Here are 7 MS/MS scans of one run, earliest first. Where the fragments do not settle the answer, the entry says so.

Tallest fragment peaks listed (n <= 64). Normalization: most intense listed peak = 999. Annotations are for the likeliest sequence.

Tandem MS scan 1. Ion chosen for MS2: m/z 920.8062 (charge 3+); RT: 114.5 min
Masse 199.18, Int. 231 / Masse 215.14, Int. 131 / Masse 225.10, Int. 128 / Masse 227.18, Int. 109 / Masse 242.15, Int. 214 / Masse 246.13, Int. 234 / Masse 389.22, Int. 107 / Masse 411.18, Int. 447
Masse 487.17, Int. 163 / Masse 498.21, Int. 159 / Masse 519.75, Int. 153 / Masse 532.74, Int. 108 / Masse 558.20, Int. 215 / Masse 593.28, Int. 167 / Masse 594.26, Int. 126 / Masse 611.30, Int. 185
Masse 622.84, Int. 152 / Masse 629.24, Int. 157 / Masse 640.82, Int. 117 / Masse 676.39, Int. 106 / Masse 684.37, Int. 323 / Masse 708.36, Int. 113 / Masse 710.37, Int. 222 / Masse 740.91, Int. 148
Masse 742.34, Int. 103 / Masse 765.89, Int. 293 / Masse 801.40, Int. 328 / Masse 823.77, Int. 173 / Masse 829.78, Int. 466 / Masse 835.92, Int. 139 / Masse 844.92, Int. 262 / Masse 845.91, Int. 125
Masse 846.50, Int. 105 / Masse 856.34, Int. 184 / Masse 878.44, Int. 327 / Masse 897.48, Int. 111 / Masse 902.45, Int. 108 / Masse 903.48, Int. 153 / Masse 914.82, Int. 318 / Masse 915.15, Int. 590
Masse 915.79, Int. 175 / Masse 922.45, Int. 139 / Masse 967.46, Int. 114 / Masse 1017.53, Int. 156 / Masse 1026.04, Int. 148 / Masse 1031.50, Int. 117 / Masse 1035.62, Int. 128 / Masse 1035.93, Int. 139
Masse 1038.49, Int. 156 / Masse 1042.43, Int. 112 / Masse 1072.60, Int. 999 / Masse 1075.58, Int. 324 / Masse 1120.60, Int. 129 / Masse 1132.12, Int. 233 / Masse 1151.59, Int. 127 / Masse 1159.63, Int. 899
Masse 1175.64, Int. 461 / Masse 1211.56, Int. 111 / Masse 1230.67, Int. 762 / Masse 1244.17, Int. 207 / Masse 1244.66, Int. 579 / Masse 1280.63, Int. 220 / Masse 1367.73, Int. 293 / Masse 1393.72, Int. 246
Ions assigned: y6 at 676.39 | y8 at 846.50 | y10 at 1072.60 | y11 at 1159.63 | y12 at 1230.67 | y13 at 1367.73 | y13(2+) at 684.37 | y14(2+) at 740.91 | y17(2+) at 897.48 | y19(2+) at 1026.04 | y20(2+) at 1075.58 | y21(2+) at 1132.12 | y22(2+) at 1175.64 | y23(2+) at 1244.17 | y23(3+) at 829.78 | b3 at 411.18 | b4 at 498.21 | b5 at 611.30 | b6 at 710.37 | b8 at 967.46 | b9 at 1038.49 | b9(2+) at 519.75 | b10 at 1151.59 | b11 at 1280.63 | b11(2+) at 640.82 | b12 at 1393.72 | b13(2+) at 765.89 | b14(2+) at 801.40 | b15(2+) at 844.92 | y19-NH3(2+) at 1017.53 | b5-H2O at 593.28 | b15-H2O(2+) at 835.92 | a2 at 246.13 | parent-H2O(3+) at 914.82 | parent-NH3(3+) at 915.15 | internal-LI-CO at 199.18 | internal-HS at 225.10 | internal-LI at 227.18 | y23(2+) isotope at 1244.66
Best hit: C(+57.02)LHSLVQEALELHASPEAVSLISTR, probability 0.90
Calculated mass: 2759.4276 Da; Precursor mass error: -11.2 ppm; From protein: Uncharacterized protein (NEMVEDRAFT_v1g112267, A7SBH3); Residues: 473-497; Observed mass: 2759.397 Da

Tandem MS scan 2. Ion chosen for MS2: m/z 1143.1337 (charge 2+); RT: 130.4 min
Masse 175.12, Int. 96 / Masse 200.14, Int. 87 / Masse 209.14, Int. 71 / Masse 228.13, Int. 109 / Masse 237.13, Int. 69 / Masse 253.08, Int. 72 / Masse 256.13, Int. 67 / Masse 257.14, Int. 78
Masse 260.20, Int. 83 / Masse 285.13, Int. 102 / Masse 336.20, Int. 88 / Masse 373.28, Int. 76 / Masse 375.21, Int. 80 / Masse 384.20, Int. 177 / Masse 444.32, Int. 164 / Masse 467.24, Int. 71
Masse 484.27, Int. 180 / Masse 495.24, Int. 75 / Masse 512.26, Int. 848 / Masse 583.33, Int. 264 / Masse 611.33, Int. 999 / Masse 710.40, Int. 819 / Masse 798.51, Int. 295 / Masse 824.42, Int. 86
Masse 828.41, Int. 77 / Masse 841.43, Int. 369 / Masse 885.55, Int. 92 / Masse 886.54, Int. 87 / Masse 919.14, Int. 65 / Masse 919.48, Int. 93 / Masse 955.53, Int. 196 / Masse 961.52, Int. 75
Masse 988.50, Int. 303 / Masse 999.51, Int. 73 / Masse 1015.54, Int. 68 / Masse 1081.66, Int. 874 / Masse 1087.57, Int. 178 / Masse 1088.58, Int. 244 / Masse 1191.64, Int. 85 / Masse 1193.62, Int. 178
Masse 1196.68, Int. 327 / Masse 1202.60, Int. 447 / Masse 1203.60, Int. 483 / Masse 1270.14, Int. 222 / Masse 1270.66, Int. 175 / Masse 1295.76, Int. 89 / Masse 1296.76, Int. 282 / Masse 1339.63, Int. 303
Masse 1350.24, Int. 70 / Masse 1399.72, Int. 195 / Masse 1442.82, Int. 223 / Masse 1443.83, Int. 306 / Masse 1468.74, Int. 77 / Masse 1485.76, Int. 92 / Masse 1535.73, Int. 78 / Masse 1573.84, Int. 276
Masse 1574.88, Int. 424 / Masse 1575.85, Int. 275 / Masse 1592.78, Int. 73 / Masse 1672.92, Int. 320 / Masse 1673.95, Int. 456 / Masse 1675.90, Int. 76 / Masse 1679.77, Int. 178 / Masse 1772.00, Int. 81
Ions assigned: y2 at 260.20 | y3 at 373.28 | y4 at 444.32 | y8 at 798.51 | y11 at 1081.66 | y12 at 1196.68 | y13 at 1295.76 | y14 at 1442.82 | y16 at 1672.92 | y17 at 1772.00 | b2 at 228.13 | b3 at 375.21 | b4 at 512.26 | b5 at 611.33 | b6 at 710.40 | b7 at 841.43 | b8 at 988.50 | b9 at 1087.57 | b10 at 1202.60 | b13 at 1485.76 | b4-NH3 at 495.24 | b7-NH3 at 824.42 | b13-NH3 at 1468.74 | a2 at 200.14 | a4 at 484.27 | a5 at 583.33 | internal-HV-CO at 209.14 | internal-HV at 237.13 | internal-SPA at 256.13 | internal-FH-CO at 257.14 | internal-FH at 285.13 | internal-HVV at 336.20 | internal-FHV at 384.20 | internal-HVVM at 467.24 | b9 isotope at 1088.58 | b10 isotope at 1203.60 | y13 isotope at 1296.76 | y14 isotope at 1443.83
Best hit: NIFHVVMFVDPVSPASVALIK at M+2, probability 0.99
Calculated mass: 2282.2497 Da; From protein: Uncharacterized protein (NEMVEDRAFT_v1g135950, A7SWX7); Residues: 465-485; Observed mass: 2284.253 Da (M+2 peak)

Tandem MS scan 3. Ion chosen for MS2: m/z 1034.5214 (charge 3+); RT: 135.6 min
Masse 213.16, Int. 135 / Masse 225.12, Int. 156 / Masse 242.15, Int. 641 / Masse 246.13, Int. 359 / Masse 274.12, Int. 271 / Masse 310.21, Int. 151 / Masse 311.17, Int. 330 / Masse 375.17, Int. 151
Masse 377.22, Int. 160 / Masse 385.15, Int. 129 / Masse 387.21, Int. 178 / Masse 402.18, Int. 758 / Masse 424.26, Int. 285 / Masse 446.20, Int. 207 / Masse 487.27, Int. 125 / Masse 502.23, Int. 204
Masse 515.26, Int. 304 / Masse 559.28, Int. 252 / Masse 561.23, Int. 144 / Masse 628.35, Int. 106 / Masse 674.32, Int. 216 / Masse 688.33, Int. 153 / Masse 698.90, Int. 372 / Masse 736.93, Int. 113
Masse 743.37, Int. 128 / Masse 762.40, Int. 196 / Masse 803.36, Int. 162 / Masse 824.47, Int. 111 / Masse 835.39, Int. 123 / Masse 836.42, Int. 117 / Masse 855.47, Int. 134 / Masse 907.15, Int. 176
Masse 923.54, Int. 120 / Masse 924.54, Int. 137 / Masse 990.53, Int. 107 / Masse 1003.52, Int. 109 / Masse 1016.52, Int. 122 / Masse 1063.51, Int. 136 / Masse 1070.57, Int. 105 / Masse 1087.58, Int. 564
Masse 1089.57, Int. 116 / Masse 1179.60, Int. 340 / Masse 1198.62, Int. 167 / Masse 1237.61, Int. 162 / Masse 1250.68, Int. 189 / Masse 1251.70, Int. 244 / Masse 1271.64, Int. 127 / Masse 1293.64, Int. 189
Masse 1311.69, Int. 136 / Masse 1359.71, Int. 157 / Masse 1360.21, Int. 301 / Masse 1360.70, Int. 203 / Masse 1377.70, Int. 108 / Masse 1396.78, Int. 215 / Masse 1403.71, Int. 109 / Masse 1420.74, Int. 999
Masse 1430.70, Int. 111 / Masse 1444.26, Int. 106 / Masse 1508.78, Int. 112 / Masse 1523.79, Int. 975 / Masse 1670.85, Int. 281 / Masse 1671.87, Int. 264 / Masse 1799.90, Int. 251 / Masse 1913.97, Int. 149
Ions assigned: y3 at 377.22 | y7 at 855.47 | y9 at 1070.57 | y10 at 1198.62 | y11 at 1311.69 | y13 at 1523.79 | y13(2+) at 762.40 | y14 at 1670.85 | y15 at 1799.90 | y20(2+) at 1179.60 | y22(2+) at 1293.64 | b2 at 242.15 | b3 at 402.18 | b4 at 515.26 | b5 at 628.35 | b6 at 743.37 | b12 at 1430.70 | b2-NH3 at 225.12 | b3-NH3 at 385.15 | b24-NH3(2+) at 1403.71 | a4 at 487.27 | internal-PNY at 375.17 | internal-C(+57.02)II at 387.21 | internal-PNYA at 446.20 | internal-C(+57.02)IID at 502.23 | internal-PNYAI at 559.28 | internal-PNYAIE at 688.33
Best hit: LQC(+57.02)IIDPNYAIEFPDIQNTHLLDVMK at M+1, probability 0.99
Calculated mass: 3099.5409 Da; From protein: Protein kinase domain-containing protein (NEMVEDRAFT_v1g175874, A7SZW1); Residues: 203-228; Observed mass: 3100.542 Da (M+1 peak)

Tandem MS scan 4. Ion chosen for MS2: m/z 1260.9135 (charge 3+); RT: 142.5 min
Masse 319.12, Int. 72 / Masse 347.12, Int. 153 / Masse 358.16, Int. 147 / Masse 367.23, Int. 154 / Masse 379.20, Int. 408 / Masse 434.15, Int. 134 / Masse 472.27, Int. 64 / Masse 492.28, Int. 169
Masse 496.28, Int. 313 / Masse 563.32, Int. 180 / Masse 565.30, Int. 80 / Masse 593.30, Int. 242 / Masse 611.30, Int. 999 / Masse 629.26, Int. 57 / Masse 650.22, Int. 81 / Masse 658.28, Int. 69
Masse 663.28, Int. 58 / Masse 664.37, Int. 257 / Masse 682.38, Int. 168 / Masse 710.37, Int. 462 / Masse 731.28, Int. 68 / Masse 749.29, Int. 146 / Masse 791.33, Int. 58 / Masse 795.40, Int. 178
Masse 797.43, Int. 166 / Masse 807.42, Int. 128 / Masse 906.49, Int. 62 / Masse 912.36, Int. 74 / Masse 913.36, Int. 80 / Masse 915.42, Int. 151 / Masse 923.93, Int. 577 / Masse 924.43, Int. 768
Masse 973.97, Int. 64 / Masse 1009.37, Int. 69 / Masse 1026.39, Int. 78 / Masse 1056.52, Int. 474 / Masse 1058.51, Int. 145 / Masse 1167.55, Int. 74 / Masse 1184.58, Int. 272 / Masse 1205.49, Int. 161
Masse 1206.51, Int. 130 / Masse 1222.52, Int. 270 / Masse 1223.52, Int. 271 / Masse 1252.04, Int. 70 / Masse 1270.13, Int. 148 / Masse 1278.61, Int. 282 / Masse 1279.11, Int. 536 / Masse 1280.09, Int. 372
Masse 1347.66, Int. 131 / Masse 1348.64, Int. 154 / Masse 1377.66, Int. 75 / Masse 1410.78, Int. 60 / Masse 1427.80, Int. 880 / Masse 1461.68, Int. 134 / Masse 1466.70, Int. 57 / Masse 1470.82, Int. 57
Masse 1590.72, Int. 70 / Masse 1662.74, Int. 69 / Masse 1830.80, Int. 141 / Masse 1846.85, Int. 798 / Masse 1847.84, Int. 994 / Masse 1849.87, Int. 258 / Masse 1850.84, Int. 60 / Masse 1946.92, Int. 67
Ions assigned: y3 at 379.20 | y4 at 492.28 | y5 at 563.32 | y6 at 664.37 | y7 at 795.40 | y10 at 1056.52 | y11 at 1184.58 | y12 at 1347.66 | y13 at 1461.68 | y15 at 1662.74 | y17 at 1846.85 | y17(2+) at 923.93 | y24(2+) at 1278.61 | b2 at 347.12 | b3 at 434.15 | b5 at 650.22 | b6 at 749.29 | b7 at 912.36 | b8 at 1026.39 | b10 at 1222.52 | y11-NH3 at 1167.55 | y17-NH3(2+) at 915.42 | b6-H2O at 731.28 | b8-NH3 at 1009.37 | b10-NH3 at 1205.49 | a2 at 319.12 | internal-LED at 358.16 | internal-PGVL at 367.23 | internal-PGVLE at 496.28 | internal-PGVLED at 611.30 | internal-PSSNNY at 663.28 | b7 isotope at 913.36 | y17(2+) isotope at 924.43 | b10 isotope at 1223.52 | y24(2+) isotope at 1279.11 | y17 isotope at 1847.84
Best hit: C(+57.02)WSSEVYNPVPGVLEDVPSSNNYQGGFMTALMTK at M+3, probability 0.95
Calculated mass: 3776.7161 Da; From protein: 3-hydroxyisobutyrate dehydrogenase (NEMVEDRAFT_v1g178116, A7RHX8); Residues: 244-277; Observed mass: 3779.719 Da (M+3 peak)

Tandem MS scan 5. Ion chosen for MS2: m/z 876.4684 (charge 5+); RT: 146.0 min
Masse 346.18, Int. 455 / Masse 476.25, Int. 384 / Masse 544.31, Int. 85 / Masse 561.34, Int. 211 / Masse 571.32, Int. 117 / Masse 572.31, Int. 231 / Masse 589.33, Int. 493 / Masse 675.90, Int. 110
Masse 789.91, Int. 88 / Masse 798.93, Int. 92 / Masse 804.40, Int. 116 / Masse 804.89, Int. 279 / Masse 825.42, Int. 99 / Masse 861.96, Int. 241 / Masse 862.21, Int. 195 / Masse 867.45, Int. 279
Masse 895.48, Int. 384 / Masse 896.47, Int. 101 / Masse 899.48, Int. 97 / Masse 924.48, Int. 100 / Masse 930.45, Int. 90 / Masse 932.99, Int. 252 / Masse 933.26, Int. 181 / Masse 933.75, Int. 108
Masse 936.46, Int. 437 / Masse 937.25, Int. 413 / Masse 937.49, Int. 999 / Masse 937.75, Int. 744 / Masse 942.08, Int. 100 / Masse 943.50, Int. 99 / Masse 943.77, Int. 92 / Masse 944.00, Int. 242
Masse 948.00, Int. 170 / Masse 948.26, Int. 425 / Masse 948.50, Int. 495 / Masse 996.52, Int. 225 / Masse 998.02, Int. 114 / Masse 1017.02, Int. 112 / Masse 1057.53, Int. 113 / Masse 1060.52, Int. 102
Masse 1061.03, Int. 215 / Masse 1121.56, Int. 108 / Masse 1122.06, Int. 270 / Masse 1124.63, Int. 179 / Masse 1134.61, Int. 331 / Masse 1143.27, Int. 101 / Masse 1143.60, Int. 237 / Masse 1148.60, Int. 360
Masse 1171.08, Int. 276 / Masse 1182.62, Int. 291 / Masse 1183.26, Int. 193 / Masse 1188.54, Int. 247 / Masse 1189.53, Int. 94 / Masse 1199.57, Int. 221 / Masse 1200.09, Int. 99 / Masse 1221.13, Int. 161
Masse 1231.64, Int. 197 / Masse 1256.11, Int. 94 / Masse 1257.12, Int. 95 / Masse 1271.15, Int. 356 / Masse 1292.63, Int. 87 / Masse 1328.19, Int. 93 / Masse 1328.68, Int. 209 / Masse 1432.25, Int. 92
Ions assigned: y7 at 895.48 | y8 at 996.52 | y9 at 1124.63 | y11(2+) at 675.90 | y13(2+) at 798.93 | y15(2+) at 936.46 | y17(2+) at 1057.53 | y18(2+) at 1121.56 | y19(2+) at 1171.08 | y21(2+) at 1271.15 | y29(3+) at 1143.60 | b4 at 476.25 | b5 at 589.33 | b5-H2O at 571.32 | b5-NH3 at 572.31 | a5 at 561.34 | internal-FTP at 346.18 | y18(2+) isotope at 1122.06
Best hit: TLFNIP(+15.99)FTPK(+27.99)VTLAHLTVVQELC(+57.02)DMDLLKTPEHFPIR, probability 0.15; else TLFNIPFTP(+15.99)K(+27.99)VTLAHLTVVQELC(+57.02)DMDLLKTPEHFPIR, probability 0.15; else TLFNIPFTPK(+27.99)VTLAH(+15.99)LTVVQELC(+57.02)DMDLLKTPEHFPIR, probability 0.10
Observed mass: 4377.306 Da

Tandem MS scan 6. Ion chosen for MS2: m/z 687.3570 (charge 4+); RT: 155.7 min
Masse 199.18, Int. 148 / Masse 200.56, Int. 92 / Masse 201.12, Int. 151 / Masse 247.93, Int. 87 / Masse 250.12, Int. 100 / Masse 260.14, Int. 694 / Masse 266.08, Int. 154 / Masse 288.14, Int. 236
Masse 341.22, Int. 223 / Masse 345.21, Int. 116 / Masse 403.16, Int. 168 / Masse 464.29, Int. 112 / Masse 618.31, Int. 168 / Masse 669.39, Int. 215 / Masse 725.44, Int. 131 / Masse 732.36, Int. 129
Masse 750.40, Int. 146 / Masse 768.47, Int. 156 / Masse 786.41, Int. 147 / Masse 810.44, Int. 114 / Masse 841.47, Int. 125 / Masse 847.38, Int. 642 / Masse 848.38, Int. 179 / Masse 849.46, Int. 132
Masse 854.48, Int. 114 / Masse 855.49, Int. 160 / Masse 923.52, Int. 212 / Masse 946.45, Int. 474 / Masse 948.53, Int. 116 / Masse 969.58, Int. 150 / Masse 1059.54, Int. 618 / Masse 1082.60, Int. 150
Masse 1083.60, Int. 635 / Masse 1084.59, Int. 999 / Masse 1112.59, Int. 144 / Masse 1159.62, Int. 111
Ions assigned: y4 at 618.31 | y5 at 732.36 | y6 at 847.38 | y7 at 946.45 | y8 at 1059.54 | b3 at 341.22 | b7 at 786.41 | a2 at 199.18
Best hit: LINYPANMQSVVQQVLVDNWAWR at M+2, probability 0.90
Calculated mass: 2743.3904 Da; From protein: Uncharacterized protein (NEMVEDRAFT_v1g162633, A7RTU8); Residues: 14-36; Observed mass: 2745.399 Da (M+2 peak)

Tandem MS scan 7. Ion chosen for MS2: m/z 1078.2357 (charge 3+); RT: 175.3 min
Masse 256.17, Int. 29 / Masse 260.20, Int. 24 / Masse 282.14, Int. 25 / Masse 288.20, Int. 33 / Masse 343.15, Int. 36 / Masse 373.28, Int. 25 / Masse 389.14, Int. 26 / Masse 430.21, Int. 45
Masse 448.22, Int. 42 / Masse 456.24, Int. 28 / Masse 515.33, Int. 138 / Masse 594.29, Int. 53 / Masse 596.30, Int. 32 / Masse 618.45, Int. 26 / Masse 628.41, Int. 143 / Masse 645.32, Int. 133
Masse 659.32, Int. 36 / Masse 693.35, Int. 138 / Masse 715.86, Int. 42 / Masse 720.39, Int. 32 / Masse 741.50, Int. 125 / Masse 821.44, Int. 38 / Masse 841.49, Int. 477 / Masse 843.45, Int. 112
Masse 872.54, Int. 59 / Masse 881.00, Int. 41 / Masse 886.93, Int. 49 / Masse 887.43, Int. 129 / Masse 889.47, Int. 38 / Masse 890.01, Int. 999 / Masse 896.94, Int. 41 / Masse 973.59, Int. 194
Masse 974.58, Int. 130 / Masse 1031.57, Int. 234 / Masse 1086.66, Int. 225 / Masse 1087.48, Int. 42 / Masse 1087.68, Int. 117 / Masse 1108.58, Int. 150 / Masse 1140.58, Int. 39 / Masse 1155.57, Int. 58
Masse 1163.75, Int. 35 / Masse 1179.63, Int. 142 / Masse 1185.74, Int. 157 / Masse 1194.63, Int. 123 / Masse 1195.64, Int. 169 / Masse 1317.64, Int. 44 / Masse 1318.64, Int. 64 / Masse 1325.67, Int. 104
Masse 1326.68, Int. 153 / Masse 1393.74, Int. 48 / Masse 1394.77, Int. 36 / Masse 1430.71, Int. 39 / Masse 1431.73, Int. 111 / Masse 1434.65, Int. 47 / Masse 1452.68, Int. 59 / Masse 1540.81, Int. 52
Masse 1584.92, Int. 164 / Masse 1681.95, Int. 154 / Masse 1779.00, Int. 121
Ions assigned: y2 at 288.20 | y4 at 515.33 | y5 at 628.41 | y6 at 741.50 | y7 at 872.54 | y8 at 973.59 | y9 at 1086.66 | y10 at 1185.74 | y15 at 1584.92 | y16 at 1681.95 | y16(2+) at 841.49 | y17 at 1779.00 | y17(2+) at 890.01 | b3 at 256.17 | b14 at 1452.68 | y17-H2O(2+) at 881.00 | b7-H2O at 596.30 | b14-H2O at 1434.65 | internal-PPS at 282.14
Best hit: ALASDVGDLNMYTTPPPSSGAVITMILNILR at M+2, probability 0.90
Calculated mass: 3229.6727 Da; From protein: Gamma-glutamyltransferase (NEMVEDRAFT_v1g112072, A7SBB1); Residues: 220-250; Observed mass: 3231.685 Da (M+2 peak)

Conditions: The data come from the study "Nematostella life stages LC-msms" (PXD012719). The biological material was derived from Nematostella vectensis. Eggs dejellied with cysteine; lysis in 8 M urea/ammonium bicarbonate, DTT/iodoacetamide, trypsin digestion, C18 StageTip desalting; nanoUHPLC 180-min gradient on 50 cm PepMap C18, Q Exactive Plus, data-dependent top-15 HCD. Cleaved with trypsin. Peptide fragmentation: HCD.